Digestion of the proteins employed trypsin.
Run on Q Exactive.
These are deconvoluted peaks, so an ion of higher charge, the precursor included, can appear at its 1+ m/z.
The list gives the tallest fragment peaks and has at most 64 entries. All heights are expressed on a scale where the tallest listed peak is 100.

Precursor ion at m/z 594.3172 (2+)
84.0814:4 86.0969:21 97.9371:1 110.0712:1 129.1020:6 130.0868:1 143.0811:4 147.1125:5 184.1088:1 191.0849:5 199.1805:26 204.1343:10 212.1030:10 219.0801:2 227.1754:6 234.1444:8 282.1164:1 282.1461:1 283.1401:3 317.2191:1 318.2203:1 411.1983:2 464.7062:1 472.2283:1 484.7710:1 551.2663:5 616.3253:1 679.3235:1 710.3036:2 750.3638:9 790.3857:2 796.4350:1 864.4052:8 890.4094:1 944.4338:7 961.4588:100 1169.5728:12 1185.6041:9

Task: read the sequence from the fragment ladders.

The precursor appears at m/z 594.3172 with charge 2+; its neutral mass is 1186.620 Da.

y ions, from the C-terminus, starting at water plus a proton (19.018):
y1 147.1125: +128.0947 = K
y2 234.1444: +87.0319 = S
y? 551.2663: +317.1219 = a gap, perhaps M + W
y? 679.3235: +128.0572 = Q
y? 750.3638: +71.0403 = A
y? 864.4052: +114.0414 = N
y? 961.4588: +97.0536 = P
Delta (MH+ - last y): 226.17 = a mass that would fit L/I + L/I

Combined: [gap 226.17]PNAQ[gap 317.1219]SK. These steps give only the mass of each gap.

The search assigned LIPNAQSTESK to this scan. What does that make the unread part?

Gap 226.17 -> LI (226.168)
Gap 317.1219 -> STE (317.122)
Calculated mass 1186.619 Da; observed 1186.620 Da.

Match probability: 0.99
Fragment assignments:
- immonium K-NH3, 84.0814
- immonium L/I, 86.0969
- y1-H2O, 129.1020
- y1-NH3, 130.0868
- y1, 147.1125
- int. PN-CO, 184.1088
- a2, 199.1805
- int. PN, 212.1030
- b2, 227.1754
- y2, 234.1444
- int. PNA, 283.1401
- int. PNAQ, 411.1983
- y9-H2O²⁺, 472.2283
- y5, 551.2663
- y6, 679.3235
- y7, 750.3638
- y8, 864.4052
- y9-NH3, 944.4338
- y9, 961.4588